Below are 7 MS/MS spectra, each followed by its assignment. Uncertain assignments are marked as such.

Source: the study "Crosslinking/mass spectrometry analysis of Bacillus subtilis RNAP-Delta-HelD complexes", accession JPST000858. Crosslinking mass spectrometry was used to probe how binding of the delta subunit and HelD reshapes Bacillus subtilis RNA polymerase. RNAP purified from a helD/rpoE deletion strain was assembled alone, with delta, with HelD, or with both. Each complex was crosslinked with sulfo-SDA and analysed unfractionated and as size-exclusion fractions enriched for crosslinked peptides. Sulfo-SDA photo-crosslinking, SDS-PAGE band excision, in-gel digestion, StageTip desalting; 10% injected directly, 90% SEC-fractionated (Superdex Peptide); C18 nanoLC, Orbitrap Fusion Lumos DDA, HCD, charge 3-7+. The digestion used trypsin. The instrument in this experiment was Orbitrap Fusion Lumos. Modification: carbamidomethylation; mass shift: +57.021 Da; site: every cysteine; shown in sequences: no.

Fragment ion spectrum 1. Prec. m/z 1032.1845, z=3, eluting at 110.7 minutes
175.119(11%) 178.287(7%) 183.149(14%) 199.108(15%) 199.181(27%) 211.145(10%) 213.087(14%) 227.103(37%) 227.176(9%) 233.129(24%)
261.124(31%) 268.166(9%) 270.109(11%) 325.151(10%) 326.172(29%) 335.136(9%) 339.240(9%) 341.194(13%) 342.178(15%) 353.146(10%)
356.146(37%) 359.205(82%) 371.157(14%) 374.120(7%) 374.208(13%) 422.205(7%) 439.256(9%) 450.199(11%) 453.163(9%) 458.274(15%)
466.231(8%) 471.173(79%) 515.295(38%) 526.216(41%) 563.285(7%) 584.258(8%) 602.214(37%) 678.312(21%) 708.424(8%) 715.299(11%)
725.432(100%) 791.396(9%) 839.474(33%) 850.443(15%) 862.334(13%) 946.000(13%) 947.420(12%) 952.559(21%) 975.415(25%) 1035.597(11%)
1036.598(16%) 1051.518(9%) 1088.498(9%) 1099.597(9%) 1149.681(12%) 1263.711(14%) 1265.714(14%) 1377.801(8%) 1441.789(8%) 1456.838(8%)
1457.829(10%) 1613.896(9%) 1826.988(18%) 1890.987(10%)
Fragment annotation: 175.119 -> y1, 359.205 -> y3, 458.274 -> y4, 515.295 -> y5, 725.432 -> y7, 839.474 -> y8, 952.559 -> y9, 1099.597 -> y10, 439.256 -> b4, 341.194 -> y3-H2O, 342.178 -> y3-NH3, 1035.597 -> y10-CH4SO, 1263.711 -> y12-CH4SO, 268.166 -> int PLG, 270.109 -> int PDG, 326.172 -> int VPE, 356.146 -> int PEE, 371.157 -> int PDGT, 374.120 -> int EED, 374.208 -> int PYL, 471.173 -> int PEED, 602.214 -> int PEEDM
Peptide candidates: {"LVPEEDMPYLPDGTPIDIM(+15.99)LNPLGVPSR": "90%"}
Calculated monoisotopic mass: 3093.5403 Da
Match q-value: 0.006

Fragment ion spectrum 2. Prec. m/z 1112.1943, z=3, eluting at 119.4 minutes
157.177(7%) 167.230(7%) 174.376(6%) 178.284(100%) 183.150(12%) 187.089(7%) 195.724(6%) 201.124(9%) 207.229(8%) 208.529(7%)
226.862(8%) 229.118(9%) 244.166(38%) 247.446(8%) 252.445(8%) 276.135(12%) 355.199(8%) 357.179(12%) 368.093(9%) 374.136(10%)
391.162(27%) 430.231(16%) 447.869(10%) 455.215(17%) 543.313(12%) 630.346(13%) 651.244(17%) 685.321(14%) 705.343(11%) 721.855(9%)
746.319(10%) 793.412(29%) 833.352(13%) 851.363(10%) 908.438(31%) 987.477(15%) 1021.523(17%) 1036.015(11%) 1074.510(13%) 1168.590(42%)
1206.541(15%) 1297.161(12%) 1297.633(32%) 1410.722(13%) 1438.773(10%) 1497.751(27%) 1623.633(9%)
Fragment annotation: 244.166 -> y2, 430.231 -> y4, 543.313 -> y5, 630.346 -> y6, 793.412 -> y7, 908.438 -> y8, 1021.523 -> y9, 1168.590 -> y10, 1297.633 -> y11, 1410.722 -> y12, 1497.751 -> y13, 651.244 -> b5, 851.363 -> b7, 355.199 -> y3-H2O, 746.319 -> b6-H2O, 833.352 -> b7-H2O, 201.124 -> int IS, 229.118 -> int DI, 276.135 -> int FQ, 357.179 -> int QDI, 391.162 -> int FQD, 455.215 -> int PIED
Peptide candidates: {"EMFQDISPIEDFTGNLSLEFIDYSLGEPK": "90%"}
Calculated monoisotopic mass: 3333.5639 Da
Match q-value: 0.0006

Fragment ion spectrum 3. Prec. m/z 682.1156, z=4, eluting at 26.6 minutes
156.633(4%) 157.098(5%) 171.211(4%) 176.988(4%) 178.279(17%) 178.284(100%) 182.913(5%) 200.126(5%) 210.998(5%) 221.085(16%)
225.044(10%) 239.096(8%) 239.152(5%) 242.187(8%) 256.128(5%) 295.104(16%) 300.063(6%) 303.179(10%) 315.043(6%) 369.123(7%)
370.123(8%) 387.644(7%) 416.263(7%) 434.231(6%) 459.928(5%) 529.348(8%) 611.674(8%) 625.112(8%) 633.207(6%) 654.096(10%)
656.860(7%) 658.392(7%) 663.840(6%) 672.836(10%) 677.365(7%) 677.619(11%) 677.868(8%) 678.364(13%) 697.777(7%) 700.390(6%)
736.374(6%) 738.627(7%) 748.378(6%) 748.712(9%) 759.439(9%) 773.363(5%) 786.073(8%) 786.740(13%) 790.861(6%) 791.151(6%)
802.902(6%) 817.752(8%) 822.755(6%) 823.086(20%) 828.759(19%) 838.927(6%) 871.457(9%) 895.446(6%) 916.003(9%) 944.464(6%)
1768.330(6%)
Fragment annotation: 303.179 -> y3, 416.263 -> y4, 529.348 -> y5, 658.392 -> y6, 759.439 -> y7, 916.003 -> y16++, 748.378 -> y19+++, 786.073 -> y20+++, 828.759 -> y21+++, 871.457 -> y22+++, 242.187 -> b2, 895.446 -> b7, 677.619 -> p-H2O++++, 677.868 -> p-H2O++++ isotope, 748.712 -> y19+++ isotope
Peptide candidates: {"LKQICDHPALYLKEEQTELLAGR": "90%"}
Calculated monoisotopic mass: 2724.4269 Da
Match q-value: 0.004

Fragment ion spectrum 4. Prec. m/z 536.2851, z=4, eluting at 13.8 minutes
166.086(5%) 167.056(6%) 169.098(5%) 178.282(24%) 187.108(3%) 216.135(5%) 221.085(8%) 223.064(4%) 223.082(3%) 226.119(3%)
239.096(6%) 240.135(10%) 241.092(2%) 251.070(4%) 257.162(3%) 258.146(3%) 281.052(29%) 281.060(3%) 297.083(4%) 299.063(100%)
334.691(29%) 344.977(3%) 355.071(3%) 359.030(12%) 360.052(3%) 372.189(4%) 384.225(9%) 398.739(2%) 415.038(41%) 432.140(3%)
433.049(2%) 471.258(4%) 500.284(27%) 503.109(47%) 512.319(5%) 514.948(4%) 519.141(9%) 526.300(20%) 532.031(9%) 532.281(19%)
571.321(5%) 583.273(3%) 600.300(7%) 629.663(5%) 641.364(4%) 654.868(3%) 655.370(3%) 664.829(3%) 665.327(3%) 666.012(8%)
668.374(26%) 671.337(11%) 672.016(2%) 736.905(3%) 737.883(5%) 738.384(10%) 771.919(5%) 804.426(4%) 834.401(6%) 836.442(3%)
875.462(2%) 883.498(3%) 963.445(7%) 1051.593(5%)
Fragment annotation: 500.284 -> y4, 571.321 -> y5, 668.374 -> y6, 334.691 -> y6++, 398.739 -> y7++, 883.498 -> y8, 1051.593 -> y10, 526.300 -> y10++, 654.868 -> y12++, 771.919 -> y14++, 514.948 -> y14+++, 836.442 -> y15++, 672.016 -> y18+++, 257.162 -> b2, 372.189 -> b3, 471.258 -> b4, 600.300 -> b5, 671.337 -> b6, 834.401 -> b7, 963.445 -> b8, 737.883 -> b13++, 666.012 -> b18+++, 258.146 -> y2-NH3, 240.135 -> b2-NH3, 583.273 -> b5-NH3, 664.829 -> b12-H2O++, 665.327 -> b12-NH3++, 532.031 -> p-NH3++++, 384.225 -> int KPAS, 532.281 -> p-NH3++++ isotope, 655.370 -> y12++ isotope
Peptide candidates: {"KQDVEAYEKPASKPAPQQK": "99%"}
Calculated monoisotopic mass: 2141.1117 Da
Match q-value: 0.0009

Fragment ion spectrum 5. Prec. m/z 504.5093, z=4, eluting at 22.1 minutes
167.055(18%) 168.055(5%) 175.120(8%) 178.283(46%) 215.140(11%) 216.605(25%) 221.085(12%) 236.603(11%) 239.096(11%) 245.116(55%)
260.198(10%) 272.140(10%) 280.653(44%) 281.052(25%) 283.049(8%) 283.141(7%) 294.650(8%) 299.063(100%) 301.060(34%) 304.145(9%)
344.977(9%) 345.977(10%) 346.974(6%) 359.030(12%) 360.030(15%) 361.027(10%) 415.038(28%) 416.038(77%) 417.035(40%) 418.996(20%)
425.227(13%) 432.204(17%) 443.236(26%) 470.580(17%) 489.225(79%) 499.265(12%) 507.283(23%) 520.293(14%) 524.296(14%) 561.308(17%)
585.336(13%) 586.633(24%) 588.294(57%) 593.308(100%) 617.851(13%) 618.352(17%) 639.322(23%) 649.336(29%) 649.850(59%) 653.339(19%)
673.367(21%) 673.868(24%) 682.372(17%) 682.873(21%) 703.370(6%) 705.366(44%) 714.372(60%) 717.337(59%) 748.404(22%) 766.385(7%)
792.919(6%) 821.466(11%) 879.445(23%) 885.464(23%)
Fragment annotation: no ion series assigned
Peptide candidates: unassigned

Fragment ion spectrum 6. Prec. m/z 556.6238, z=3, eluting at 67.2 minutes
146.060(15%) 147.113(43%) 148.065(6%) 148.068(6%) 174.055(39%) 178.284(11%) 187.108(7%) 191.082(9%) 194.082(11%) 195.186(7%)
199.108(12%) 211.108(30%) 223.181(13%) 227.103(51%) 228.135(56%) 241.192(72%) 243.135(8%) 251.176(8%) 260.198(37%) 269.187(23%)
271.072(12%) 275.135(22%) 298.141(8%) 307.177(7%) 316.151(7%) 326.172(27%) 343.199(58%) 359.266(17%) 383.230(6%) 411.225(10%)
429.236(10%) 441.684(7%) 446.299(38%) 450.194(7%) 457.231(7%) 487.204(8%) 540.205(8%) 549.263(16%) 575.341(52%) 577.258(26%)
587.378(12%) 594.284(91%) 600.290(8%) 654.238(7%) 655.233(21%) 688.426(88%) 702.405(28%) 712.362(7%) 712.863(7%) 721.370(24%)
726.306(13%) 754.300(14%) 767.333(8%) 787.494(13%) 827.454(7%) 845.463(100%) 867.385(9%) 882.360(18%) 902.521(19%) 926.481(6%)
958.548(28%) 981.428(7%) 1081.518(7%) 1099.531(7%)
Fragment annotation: no ion series assigned
Peptide candidates: unidentified

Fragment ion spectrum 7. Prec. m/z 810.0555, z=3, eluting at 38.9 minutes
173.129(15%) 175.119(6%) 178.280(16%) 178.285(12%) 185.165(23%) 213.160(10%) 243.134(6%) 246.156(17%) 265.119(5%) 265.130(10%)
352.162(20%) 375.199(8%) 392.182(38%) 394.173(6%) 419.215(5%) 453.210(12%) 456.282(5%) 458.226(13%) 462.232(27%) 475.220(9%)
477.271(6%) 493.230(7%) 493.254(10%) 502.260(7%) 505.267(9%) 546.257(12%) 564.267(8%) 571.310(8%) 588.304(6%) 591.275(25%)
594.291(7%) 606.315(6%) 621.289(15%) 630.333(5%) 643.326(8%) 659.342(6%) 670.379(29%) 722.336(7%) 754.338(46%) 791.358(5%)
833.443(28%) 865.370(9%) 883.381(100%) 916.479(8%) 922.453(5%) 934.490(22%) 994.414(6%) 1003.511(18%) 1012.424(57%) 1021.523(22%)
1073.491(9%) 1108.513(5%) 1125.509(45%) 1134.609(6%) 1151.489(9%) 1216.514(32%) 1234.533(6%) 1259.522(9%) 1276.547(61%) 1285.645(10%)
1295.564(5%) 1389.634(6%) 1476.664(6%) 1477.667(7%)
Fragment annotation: no ion series assigned
Peptide candidates: no reliable match